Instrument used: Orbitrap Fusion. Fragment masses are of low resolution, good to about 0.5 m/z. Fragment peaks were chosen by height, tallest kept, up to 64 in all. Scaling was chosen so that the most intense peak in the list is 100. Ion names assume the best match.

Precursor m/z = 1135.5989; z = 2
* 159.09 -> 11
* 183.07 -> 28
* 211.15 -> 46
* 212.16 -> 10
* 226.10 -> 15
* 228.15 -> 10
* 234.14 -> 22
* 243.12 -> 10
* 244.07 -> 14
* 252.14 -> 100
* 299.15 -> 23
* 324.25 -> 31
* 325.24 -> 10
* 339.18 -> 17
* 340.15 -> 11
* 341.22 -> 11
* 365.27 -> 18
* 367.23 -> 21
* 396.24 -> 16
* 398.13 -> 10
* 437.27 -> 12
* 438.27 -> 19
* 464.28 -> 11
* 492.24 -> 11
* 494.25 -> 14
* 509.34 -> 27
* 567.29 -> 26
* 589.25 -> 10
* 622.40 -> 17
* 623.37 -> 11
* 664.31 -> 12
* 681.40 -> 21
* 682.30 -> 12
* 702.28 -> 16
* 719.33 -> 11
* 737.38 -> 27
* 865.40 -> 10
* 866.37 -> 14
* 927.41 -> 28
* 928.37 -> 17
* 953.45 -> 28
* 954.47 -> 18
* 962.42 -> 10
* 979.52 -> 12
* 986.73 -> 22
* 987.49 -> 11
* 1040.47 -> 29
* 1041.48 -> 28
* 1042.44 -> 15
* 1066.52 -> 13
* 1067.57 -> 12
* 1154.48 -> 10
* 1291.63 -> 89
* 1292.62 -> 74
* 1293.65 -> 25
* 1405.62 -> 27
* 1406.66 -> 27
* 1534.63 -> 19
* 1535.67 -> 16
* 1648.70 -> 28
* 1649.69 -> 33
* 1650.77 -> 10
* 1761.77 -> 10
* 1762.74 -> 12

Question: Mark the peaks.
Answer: 252.14 -> y2, 365.27 -> y3, 494.25 -> y4, 737.38 -> y6, 866.37 -> y7, 953.45 -> y8, 1066.52 -> y9, 1291.63 -> y11, 1405.62 -> y12, 1534.63 -> y13, 1648.70 -> y14, 1761.77 -> y15, 986.73 -> y17++, 299.15 -> b3, 396.24 -> b4, 509.34 -> b5, 622.40 -> b6, 865.40 -> b8, 979.52 -> b9, 234.14 -> y2-H2O, 492.24 -> b5-NH3, 962.42 -> b9-NH3, 719.33 -> b7-NH3 or y6-H2O, 159.09 -> imm. W, 954.47 -> y8 iso1, 1292.62 -> y11 iso1, 1406.66 -> y12 iso1, 1535.67 -> y13 iso1, 1649.69 -> y14 iso1, 1762.74 -> y15 iso1

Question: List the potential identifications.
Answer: LGQPLLNENPQLSEGWEIPK[Label:13C(6)15N(2)]
Match probability: 0.99
Alternative assignments: none

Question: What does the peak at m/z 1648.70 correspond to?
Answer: Identity of m/z 1648.70: y14 - the last 14 residues (NENPQLSEGWEIPK), charge 1+.